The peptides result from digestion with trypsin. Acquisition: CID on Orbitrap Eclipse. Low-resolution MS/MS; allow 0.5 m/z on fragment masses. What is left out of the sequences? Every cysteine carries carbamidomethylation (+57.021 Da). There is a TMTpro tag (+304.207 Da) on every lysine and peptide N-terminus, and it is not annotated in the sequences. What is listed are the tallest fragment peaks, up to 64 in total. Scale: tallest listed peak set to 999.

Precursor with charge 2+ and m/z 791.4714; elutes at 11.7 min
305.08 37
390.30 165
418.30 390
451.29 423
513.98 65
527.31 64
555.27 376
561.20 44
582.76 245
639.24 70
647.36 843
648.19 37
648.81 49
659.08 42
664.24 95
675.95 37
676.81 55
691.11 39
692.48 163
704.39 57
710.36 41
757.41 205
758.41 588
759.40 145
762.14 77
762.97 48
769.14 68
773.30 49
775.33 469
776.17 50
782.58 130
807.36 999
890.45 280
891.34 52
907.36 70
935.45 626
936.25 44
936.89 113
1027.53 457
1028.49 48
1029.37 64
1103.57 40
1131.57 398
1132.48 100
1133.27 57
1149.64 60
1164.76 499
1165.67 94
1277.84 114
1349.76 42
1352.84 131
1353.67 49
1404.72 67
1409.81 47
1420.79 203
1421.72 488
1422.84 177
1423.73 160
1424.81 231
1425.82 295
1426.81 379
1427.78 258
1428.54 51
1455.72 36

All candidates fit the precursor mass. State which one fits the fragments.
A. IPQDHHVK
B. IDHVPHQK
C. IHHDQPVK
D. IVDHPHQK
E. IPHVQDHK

Answer: C (IHHDQPVK). Matched ions (b and y): 6 for A, 6 for B, 14 for C, 6 for D and 5 for E.

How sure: 99%
What each peak is:
390.30: a(1)
418.30: b(1)
451.29: y(1)
527.31: a(2)
555.27: b(2)
582.76: y(7)(2+)
647.36: y(3)
648.19: y(3) iso1
664.24: a(3)
692.48: b(3)
757.41: y(4)-H2O
758.41: y(4)-NH3
759.40: y(4)-NH3 iso1
775.33: y(4)
776.17: y(4) iso1
782.58: parent-H2O(2+)
807.36: b(4)
890.45: y(5)
891.34: y(5) iso1
907.36: a(5)
935.45: b(5)
1027.53: y(6)
1028.49: y(6) iso1
1103.57: a(7)
1131.57: b(7)
1132.48: b(7) iso1
1164.76: y(7)
1165.67: y(7) iso1